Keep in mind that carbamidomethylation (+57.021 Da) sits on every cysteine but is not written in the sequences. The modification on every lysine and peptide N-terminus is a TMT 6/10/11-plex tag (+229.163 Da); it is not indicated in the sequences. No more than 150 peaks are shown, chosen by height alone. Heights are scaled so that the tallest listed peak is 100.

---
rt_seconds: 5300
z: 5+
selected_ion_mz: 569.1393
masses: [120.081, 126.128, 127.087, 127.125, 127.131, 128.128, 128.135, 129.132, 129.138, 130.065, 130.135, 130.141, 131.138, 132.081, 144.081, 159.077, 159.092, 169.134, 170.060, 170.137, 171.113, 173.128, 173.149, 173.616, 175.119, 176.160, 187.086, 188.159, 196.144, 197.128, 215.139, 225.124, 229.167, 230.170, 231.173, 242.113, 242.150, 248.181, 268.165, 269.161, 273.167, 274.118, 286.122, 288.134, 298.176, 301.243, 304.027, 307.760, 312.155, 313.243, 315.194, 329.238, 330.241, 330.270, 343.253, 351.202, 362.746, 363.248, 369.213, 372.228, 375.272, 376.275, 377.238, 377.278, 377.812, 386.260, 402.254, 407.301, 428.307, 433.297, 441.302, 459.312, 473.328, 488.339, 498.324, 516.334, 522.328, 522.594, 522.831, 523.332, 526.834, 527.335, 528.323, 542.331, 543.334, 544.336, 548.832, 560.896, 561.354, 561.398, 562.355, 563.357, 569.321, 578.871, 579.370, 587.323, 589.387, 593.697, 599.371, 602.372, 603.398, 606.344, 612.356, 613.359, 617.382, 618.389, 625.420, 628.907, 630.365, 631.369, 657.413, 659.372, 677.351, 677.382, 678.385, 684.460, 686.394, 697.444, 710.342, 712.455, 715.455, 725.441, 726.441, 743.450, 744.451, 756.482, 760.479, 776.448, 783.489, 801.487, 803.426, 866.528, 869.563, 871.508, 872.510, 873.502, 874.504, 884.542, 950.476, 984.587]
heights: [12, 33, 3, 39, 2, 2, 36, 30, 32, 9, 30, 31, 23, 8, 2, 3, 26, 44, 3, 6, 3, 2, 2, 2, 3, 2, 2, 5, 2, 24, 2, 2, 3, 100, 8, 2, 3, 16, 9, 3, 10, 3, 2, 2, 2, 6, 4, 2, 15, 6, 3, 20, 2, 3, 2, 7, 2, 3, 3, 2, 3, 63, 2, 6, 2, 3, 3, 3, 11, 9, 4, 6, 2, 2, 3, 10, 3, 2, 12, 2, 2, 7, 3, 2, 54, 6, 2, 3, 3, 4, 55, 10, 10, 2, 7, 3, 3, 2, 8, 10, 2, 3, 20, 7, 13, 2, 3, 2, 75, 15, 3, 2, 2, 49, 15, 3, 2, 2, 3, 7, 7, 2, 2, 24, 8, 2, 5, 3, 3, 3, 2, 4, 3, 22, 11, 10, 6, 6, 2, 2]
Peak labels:
reporter ion: 126.128
reporter ion: 127.125
reporter ion: 127.131
reporter ion: 128.128
reporter ion: 128.135
reporter ion: 129.132
reporter ion: 129.138
reporter ion: 130.135
reporter ion: 130.141
reporter ion: 131.138
TG internal: 159.077
imm. W: 159.092
PV-CO internal: 169.134
PV-CO internal 13C: 170.137
VA internal: 171.113
PV internal: 197.128
LT internal: 215.139
whole tag: 230.170
whole tag 13C: 231.173
LQ internal: 242.150
PVA internal: 268.165
y2-NH3(2+): 273.167
TPV internal: 298.176
a1: 301.243
PVD internal: 312.155
b1: 329.238
b1 13C: 330.241
PVAT internal: 369.213
y1: 376.275
y1 13C: 377.278
b2: 428.307
TK-H2O internal: 441.302
TK internal: 459.312
GTK-H2O internal: 498.324
GTK internal: 516.334
b3: 543.334
b3 13C: 544.336
y2: 562.355
y2 13C: 563.357
a4: 602.372
b4-H2O: 612.356
b4-H2O 13C: 613.359
TGTK internal: 617.382
TGTK internal 13C: 618.389
KPVA internal: 625.420
b4: 630.365
b4 13C: 631.369
y3-H2O: 659.372
y3: 677.382
y3 13C: 678.385
a5: 715.455
b5-H2O: 725.441
b5-H2O 13C: 726.441
b5: 743.450
b5 13C: 744.451
y4: 776.448
b6: 871.508
b6 13C: 872.510
y5: 873.502
y5 13C: 874.504
b7: 984.587
Candidate peptides:
* VVDSLQLTGTKPVATPVDWK - 99%
Theoretical neutral mass: 2840.6620 Da; Precursor error: -0.7 ppm; Matched intensity: 79%; Bond coverage: 12 of 19; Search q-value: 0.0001; Organism: Mus musculus

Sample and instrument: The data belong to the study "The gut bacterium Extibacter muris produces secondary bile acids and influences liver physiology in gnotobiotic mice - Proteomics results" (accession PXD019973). Species sampled: Mus musculus. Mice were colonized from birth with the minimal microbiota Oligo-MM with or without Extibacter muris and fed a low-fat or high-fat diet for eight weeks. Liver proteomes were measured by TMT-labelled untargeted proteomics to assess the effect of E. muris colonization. Experimental condition: material: liver. The sample was digested using trypsin. Data were collected on Q Exactive HF.